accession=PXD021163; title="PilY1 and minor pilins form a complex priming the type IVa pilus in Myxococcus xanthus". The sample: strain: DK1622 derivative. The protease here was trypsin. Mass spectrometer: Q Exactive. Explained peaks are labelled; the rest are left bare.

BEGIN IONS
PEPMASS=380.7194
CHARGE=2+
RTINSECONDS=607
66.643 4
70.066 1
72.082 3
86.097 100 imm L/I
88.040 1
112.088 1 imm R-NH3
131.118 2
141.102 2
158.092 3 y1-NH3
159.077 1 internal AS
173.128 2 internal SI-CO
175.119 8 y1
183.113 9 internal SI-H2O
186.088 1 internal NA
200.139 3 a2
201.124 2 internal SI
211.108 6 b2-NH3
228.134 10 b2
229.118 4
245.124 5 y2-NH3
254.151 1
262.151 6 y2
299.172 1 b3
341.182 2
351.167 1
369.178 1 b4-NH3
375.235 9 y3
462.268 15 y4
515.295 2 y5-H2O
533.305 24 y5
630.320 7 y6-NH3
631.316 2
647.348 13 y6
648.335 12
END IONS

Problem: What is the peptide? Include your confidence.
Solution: LNASISR [confident]